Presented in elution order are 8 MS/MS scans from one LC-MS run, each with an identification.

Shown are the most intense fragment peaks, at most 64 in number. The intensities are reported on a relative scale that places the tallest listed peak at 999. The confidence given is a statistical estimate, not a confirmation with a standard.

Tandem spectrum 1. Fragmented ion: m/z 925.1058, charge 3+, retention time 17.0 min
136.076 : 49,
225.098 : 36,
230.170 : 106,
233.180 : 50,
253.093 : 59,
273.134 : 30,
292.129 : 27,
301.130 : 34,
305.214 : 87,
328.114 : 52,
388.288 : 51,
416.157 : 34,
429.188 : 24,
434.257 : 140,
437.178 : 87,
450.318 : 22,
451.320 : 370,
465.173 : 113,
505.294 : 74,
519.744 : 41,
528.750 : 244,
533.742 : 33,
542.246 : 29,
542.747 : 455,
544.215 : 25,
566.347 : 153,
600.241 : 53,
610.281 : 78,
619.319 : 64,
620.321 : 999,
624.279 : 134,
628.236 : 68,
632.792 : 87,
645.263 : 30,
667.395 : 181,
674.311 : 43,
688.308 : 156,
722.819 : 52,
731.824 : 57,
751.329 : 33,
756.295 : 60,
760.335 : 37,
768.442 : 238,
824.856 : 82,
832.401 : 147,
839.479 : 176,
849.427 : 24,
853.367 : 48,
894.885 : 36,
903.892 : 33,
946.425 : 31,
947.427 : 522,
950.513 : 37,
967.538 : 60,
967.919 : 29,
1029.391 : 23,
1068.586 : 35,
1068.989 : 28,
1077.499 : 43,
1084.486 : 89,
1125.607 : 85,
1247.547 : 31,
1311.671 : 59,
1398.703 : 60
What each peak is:
y1 451.32
y2 566.35
y3 667.40
y4 768.44
y5 839.48
y6 967.54
y7 1068.59
y8 1125.61
y10 1311.67
y11 1398.70
y17(2+) 1077.50
b1 434.26
b2 505.29
b3 620.32
b5 832.40
b6 947.43
b7 1084.49
b7(2+) 542.75
b8 1247.55
b8(2+) 624.28
b9(2+) 688.31
b10(2+) 731.82
b11(2+) 760.34
b12(2+) 824.86
b13(2+) 853.37
b14(2+) 903.89
b15(2+) 967.92
y6-NH3 950.51
y9-NH3(2+) 619.32
y17-NH3(2+) 1068.99
b7-H2O(2+) 533.74
b10-H2O(2+) 722.82
b11-H2O(2+) 751.33
b14-H2O(2+) 894.89
internal DH-CO 225.10
internal DH 253.09
internal HY-CO 273.13
internal YQ 292.13
internal HY 301.13
internal DPD 328.11
internal DHY 416.16
internal HYQ 429.19
internal PDDH 465.17
internal DHYQ 544.22
internal PDDHY 628.24
internal PDDHYQ 756.30
imm. Y 136.08
intact tag 305.21
Putative IDs:
  (+304.21)-EADPDDHYQSGEGTQATTDK(+304.21): 0.99
Formula: C103[13C]14H179N27[15N]4O46
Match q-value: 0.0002
Taxon: Rattus norvegicus

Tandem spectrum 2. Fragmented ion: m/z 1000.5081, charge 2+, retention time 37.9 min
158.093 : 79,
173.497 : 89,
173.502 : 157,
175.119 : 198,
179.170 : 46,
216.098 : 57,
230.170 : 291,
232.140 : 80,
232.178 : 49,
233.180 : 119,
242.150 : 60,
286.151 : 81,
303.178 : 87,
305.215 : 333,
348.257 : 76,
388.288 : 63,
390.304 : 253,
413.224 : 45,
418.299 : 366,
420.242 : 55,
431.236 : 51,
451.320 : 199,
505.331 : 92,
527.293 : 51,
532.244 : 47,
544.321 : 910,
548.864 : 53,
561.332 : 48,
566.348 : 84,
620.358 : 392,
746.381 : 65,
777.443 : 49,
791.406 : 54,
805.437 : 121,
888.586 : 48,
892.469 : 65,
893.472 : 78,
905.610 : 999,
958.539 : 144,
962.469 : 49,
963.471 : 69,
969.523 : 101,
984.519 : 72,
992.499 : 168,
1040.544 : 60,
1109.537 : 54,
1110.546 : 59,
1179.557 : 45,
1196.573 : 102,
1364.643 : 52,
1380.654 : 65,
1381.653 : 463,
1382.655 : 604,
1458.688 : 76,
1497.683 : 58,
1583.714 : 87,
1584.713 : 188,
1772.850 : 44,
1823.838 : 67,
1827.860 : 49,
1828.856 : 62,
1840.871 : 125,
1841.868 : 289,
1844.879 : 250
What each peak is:
y1 175.12
y2 232.14
y3 303.18
y4 431.24
y5 544.32
y7 746.38
y13 1380.65
b1 418.30
b2 505.33
b3 620.36
b5 805.44
b6 892.47
y1-NH3 158.09
y3-NH3 286.15
y4-H2O 413.22
y5-NH3 527.29
b8-NH3 1109.54
a1 390.30
a5 777.44
intact tag 305.22
b8-NH3 isotope 1110.55
Putative IDs:
  (+304.21)-LSDGQSFSQSDLQAGR: 0.99
Formula: C77[13C]7H135N23[15N]2O31
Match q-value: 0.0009
Taxon: Rattus norvegicus

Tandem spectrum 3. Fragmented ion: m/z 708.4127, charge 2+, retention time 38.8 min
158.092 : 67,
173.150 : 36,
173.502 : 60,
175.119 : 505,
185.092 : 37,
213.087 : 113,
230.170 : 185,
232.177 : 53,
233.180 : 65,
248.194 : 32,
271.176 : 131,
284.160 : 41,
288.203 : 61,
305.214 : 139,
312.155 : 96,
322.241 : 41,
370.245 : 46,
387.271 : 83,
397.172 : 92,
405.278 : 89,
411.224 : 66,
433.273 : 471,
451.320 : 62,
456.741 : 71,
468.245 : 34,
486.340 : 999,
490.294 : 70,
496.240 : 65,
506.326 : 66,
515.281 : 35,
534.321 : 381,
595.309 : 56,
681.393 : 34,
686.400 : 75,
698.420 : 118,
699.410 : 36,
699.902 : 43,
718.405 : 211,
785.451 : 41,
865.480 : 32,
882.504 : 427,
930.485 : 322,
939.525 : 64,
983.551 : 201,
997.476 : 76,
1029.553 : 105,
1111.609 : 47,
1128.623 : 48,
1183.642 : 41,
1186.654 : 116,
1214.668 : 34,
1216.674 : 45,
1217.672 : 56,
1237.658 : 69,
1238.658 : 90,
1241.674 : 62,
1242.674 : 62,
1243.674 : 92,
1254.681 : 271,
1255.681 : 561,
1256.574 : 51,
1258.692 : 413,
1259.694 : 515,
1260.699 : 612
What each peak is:
y1 175.12
y2 288.20
y3 387.27
y4 486.34
y6 698.42
y7 785.45
y8 882.50
y9 983.55
b1 433.27
b2 534.32
b4 718.41
b6 930.49
b7 1029.55
b8 1128.62
y1-NH3 158.09
y2-NH3 271.18
y3-NH3 370.25
y6-NH3 681.39
y8-NH3 865.48
a1 405.28
a2 506.33
parent-H2O(2+) 699.41
parent-NH3(2+) 699.90
internal PS 185.09
internal PD 213.09
internal PDV 312.16
internal PSPD 397.17
internal PDVV 411.22
internal PSPDV 496.24
internal PSPDVV 595.31
intact tag 305.21
Putative IDs:
  (+304.21)-QTPSPDVVLR: 0.99
Formula: C56[13C]7H107N15[15N]2O19
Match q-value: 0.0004

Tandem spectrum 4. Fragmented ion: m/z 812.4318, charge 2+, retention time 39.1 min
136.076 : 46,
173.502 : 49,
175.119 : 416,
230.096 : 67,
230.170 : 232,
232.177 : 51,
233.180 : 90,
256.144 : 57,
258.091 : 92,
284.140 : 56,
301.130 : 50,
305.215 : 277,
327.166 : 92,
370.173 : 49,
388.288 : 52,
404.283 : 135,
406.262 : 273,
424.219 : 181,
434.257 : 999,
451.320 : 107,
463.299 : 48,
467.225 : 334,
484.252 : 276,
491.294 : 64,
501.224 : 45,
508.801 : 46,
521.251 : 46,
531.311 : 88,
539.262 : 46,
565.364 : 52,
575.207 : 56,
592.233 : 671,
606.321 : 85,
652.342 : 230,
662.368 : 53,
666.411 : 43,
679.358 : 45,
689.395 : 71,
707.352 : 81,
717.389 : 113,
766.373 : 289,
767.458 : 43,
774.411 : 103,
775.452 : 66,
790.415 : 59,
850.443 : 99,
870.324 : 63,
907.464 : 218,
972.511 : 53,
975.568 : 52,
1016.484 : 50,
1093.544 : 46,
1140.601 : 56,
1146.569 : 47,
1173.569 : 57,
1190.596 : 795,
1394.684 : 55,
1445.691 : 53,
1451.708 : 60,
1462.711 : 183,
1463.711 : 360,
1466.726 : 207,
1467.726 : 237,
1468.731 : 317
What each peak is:
y1 175.12
y4 484.25
y6 652.34
y8 850.44
y9 907.46
y10 1093.54
y11 1190.60
b1 434.26
b2 531.31
b3 717.39
b4 774.41
b6 972.51
b8 1140.60
y3-NH3 370.17
y4-NH3 467.23
y11-NH3 1173.57
a1 406.26
a3 689.40
internal PW-CO 256.14
internal PW 284.14
internal PWGPT 539.26
intact tag 305.22
Putative IDs:
  (+304.21)-EPWGPTPAPPDR: 0.90
Formula: C68[13C]7H111N17[15N]2O21
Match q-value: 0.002
Taxon: Rattus norvegicus

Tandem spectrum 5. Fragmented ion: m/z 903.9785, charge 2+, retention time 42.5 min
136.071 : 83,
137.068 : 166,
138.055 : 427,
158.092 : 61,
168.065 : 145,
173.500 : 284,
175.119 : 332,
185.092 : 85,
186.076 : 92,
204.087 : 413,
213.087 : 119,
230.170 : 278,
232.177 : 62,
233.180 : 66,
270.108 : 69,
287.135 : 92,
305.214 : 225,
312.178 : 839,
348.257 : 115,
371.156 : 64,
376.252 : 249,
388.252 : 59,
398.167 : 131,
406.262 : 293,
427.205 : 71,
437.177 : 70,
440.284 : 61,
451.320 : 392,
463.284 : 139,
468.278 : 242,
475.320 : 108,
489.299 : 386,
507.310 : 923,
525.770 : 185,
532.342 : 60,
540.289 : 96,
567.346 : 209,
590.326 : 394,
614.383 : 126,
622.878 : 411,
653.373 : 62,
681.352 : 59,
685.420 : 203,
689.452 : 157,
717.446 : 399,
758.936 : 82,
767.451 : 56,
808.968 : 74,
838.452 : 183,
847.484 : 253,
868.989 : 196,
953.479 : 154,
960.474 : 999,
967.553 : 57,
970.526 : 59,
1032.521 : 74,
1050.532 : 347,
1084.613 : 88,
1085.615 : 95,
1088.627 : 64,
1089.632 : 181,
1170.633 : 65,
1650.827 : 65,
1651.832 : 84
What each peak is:
y1 175.12
y5 590.33
y9 960.47
b1 376.25
b2 475.32
b3 532.34
b6 847.48
y1-NH3 158.09
a1 348.26
internal DPSA 371.16
intact tag 305.21
Putative IDs:
  (+304.21)-AVGSLDPSADLSSQR: 0.90
Formula: C69[13C]7H128N20[15N]2O28
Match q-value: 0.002
Taxon: Rattus norvegicus

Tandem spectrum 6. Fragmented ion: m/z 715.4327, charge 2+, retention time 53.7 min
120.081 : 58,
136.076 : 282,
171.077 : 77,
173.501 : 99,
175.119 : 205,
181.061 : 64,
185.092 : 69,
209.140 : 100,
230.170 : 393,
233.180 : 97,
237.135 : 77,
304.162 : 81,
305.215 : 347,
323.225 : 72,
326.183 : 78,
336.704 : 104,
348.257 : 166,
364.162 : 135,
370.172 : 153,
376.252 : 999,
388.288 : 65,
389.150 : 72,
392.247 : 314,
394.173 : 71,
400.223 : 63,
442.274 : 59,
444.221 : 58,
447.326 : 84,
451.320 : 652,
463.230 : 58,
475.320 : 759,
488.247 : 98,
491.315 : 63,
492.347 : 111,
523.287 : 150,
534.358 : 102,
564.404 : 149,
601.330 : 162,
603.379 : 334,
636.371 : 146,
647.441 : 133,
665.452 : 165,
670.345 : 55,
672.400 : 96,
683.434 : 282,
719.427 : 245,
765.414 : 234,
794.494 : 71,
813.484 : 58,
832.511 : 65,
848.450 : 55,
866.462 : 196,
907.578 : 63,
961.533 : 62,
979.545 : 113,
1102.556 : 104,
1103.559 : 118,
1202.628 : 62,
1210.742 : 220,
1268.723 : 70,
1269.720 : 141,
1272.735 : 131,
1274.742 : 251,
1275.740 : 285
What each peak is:
y1 451.32
y2 564.40
y3 665.45
y4 794.49
y5 907.58
b1 392.25
b2 523.29
b3 636.37
b4 765.41
b5 866.46
b6 979.55
y3-H2O 647.44
b5-H2O 848.45
b6-H2O 961.53
intact tag 305.22
Putative IDs:
  (+304.21)-SMLETIK(+304.21): 0.99
Formula: C51[13C]14H114N10[15N]4O18S
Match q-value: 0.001
Taxon: Rattus norvegicus

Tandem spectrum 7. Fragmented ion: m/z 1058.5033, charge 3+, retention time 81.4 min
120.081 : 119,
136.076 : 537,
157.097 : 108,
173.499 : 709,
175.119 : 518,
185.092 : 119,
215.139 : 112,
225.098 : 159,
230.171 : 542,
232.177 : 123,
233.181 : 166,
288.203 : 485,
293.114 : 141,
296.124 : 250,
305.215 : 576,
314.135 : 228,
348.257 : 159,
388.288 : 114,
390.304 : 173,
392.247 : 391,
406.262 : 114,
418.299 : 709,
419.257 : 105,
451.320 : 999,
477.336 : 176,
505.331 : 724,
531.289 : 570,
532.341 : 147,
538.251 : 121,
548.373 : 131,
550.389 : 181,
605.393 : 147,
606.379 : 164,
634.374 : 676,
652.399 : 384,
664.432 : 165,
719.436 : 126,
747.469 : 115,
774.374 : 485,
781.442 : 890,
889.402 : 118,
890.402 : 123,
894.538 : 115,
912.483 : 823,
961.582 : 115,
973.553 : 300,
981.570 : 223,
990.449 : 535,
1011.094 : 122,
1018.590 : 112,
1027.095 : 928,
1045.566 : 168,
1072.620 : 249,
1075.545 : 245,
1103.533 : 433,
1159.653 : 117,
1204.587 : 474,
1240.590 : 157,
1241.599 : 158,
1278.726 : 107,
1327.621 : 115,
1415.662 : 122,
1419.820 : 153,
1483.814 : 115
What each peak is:
y1 175.12
y2 288.20
y4 531.29
y6 774.37
y7 889.40
y8 990.45
y9 1103.53
y10 1240.59
y11 1327.62
b1 392.25
b2 505.33
b3 652.40
b4 781.44
b5 912.48
b6 1075.55
b7 1204.59
a2 477.34
internal PS-CO 157.10
internal PS 185.09
internal LT 215.14
internal SH 225.10
internal YE 293.11
internal EPS-H2O 296.12
internal EPS 314.14
imm. F 120.08
imm. Y 136.08
intact tag 305.22
y7 isotope 890.40
y10 isotope 1241.60
Putative IDs:
  (+304.21)-SIFEMYEPSELESSHLTDQDNEIR: 0.99
Formula: C130[13C]7H210N32[15N]2O50S
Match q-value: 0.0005

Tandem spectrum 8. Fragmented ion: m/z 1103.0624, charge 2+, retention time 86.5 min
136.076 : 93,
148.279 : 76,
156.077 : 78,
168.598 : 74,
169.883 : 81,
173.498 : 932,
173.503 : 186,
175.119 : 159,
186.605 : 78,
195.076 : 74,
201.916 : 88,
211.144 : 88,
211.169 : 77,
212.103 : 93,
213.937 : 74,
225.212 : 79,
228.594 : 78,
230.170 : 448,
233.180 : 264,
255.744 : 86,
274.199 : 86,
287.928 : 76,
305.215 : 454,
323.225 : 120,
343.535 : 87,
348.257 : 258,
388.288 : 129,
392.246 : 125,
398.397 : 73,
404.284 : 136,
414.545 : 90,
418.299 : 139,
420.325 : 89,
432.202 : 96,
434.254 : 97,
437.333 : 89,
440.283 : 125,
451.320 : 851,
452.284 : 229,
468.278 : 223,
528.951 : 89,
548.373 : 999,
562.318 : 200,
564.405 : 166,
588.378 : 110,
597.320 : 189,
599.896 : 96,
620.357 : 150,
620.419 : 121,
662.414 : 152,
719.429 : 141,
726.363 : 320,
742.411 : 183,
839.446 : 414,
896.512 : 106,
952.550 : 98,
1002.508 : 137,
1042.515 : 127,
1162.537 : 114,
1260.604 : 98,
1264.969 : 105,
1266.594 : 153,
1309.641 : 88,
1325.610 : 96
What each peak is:
y1 451.32
y2 548.37
y3 662.41
y5 896.51
b1 468.28
b2 597.32
b3 726.36
b4 839.45
b5 1002.51
b6 1162.54
a1 440.28
imm. Y 136.08
intact tag 305.22
Putative IDs:
  (+304.21)-YEELYC(+57.02)FSFNPK(+304.21): 0.99
Formula: C91[13C]14H151N17[15N]4O28S
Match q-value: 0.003
Taxon: Rattus norvegicus

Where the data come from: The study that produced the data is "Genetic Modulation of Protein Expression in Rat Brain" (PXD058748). Sample organism: Rattus norvegicus. Sample conditions: material: whole brain. Digestion enzyme: trypsin. Peptides were fragmented with HCD and the spectra were recorded on Orbitrap Fusion.